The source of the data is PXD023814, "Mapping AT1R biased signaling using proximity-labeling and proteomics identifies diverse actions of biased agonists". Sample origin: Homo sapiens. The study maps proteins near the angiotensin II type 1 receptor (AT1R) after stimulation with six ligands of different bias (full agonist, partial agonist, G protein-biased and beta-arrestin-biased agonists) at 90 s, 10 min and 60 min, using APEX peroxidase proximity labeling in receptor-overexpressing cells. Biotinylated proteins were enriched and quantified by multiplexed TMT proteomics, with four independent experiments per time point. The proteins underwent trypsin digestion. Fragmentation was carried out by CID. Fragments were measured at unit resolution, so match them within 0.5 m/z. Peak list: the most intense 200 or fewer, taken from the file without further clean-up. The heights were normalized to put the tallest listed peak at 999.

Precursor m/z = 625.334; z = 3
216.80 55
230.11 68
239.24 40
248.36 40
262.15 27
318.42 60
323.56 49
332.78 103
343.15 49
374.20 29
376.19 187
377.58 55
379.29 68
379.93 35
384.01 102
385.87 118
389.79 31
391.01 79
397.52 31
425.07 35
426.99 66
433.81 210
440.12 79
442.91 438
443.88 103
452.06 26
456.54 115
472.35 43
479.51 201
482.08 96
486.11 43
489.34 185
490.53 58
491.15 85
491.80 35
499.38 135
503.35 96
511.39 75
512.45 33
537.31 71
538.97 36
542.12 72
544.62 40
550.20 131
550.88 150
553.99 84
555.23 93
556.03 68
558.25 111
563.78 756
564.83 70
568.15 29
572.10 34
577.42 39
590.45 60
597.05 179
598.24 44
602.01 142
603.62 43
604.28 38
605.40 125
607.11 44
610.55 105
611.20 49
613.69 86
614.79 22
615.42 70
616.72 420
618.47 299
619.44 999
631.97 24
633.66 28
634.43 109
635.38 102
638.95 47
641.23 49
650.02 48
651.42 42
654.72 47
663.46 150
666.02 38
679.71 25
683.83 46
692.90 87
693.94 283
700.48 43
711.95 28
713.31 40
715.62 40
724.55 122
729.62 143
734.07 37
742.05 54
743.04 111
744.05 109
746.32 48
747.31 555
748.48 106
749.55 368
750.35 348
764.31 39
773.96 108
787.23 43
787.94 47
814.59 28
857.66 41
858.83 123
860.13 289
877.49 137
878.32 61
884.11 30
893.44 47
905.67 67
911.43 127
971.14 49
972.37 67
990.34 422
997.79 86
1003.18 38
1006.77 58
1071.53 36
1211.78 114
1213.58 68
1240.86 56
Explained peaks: [(376.19, "y1+ +K[+229.1629]"), (489.34, "y2+ +L"), (618.47, "y3+ +E"), (747.31, "y4+ +E"), (442.91, "y5++ +H"), (499.38, "y6++ +L"), (563.78, "y7++ +Q"), (743.04, "y10++ +LMD"), (503.35, "b2+ +[+229.1629]-C[+57.0215]L"), (634.43, "b3+ +M"), (877.49, "b5+ +DQ"), (990.34, "b6+ +L"), (749.55, "b4+ or b10++"), (619.44, "precursor-H2O+++"), (490.53, "y2+ isotope"), (748.48, "y4+ isotope"), (878.32, "b5+ isotope")]
Proposed peptides: {"[+229.1629]-C[+57.0215]LMDQLHEELK[+229.1629]": "99%"}
Formula: C75[13C]8H138N18[15N]2O24S2
Explained intensity: 38%
Cleavages seen: 10 of 10
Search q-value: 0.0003
Protein match: Ubiquitin carboxyl-terminal hydrolase 20 (USP20, Q9Y2K6)
Residues: 238-248
Species: Homo sapiens
Order not fixed by the main ion series: none